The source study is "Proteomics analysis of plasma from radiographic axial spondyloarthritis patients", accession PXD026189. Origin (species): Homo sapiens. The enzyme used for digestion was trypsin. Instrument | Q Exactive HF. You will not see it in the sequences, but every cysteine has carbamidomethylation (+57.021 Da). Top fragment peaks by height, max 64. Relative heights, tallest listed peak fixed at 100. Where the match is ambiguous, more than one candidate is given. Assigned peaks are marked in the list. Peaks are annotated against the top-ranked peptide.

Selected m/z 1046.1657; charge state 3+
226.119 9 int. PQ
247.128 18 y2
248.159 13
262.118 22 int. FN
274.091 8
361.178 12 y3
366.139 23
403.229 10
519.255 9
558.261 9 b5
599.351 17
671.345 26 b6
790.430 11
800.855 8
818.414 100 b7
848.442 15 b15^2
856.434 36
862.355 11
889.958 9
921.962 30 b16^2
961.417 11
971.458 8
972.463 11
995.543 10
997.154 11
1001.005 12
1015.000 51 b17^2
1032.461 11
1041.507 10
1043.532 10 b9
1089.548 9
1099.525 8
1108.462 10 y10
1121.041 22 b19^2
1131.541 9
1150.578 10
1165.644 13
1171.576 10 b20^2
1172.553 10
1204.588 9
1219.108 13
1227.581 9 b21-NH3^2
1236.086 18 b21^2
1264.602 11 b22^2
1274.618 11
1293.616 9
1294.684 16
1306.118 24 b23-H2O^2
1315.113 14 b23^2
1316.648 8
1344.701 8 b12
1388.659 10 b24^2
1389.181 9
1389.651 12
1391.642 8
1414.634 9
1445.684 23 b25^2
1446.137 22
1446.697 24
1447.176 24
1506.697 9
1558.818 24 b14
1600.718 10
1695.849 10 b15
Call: RDTANLFPQTSLTLHM(ox)WPDTEGTFNVE (fairly confident, 95%)
PTMs: oxidation on M16
Calculated monoisotopic mass: 3135.4608 Da
Precursor error: +4.6 ppm
Organism: Homo sapiens